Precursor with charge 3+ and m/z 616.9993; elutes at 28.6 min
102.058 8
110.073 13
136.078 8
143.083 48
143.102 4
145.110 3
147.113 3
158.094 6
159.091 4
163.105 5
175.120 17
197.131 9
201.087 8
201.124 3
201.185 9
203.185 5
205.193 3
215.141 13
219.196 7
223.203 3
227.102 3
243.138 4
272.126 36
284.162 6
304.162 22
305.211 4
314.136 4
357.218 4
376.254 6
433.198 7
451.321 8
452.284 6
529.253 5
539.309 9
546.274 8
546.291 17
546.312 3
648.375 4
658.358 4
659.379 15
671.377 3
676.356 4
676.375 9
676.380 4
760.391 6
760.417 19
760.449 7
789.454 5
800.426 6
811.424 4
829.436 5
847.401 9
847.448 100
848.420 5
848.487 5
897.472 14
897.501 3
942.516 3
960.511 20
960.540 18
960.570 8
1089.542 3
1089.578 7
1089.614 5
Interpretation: [iTRAQ8plex]-FSHLYPESALAGRP, good, 90%
Modifications: an iTRAQ 8-plex tag on the N-terminus | Elemental formula: C78[13C]7H129N22[15N]O23 | Precursor mass error: -4.1 ppm | From protein: Terpene cyclase/mutase family member (LSS, A0ABI8AET3) | Position in protein: 720-733 | Species: Felis catus
Annotated peaks: H immonium at 110.073, Y immonium at 136.078, y6-NH3(2+) at 284.162, cleaved tag at 305.211, b1 at 452.284, b2 at 539.309, a3 at 648.375, b3-H2O at 658.358, y7 at 671.377, b3 at 676.375, b4 at 789.454, y8 at 800.426, y9 at 897.472

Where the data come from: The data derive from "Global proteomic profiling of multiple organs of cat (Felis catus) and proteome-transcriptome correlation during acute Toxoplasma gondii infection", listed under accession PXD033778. Sample species: Felis catus. The sample: time: 7 days post-infection. Enzymatic digestion was performed using trypsin. Instrument | TripleTOF 5600.